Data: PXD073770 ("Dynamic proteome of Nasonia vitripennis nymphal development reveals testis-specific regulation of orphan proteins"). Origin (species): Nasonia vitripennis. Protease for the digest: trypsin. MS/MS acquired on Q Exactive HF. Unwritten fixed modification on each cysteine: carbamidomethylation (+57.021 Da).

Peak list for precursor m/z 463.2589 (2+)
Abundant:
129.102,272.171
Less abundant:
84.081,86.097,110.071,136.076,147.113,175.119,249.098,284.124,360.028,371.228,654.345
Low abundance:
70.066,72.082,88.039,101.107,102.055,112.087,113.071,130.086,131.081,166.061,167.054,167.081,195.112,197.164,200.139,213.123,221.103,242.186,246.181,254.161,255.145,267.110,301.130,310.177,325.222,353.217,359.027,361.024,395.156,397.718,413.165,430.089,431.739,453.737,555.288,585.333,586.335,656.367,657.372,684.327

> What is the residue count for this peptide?
8 amino acid residues.

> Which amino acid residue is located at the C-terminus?
Arginine [R].

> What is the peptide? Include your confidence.
KIEPADPR, probability 98%

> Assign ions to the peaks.
| m/z | ion |
|---|---|
| 70.066 | immonium P |
| 84.081 | immonium K-NH3 |
| 86.097 | immonium L/I |
| 88.039 | immonium D |
| 101.107 | a1 |
| 102.055 | immonium E |
| 112.087 | immonium R-NH3 |
| 175.119 | y1 |
| 242.186 | b2 |
| 254.161 | y2-H2O |
| 255.145 | y2-NH3 |
| 272.171 | y2 |
| 284.124 | int PAD |
| 353.217 | b3-H2O |
| 371.228 | b3 |
| 413.165 | int EPAD |
| 555.288 | y5 |
| 654.345 | b6 |
| 684.327 | y6 |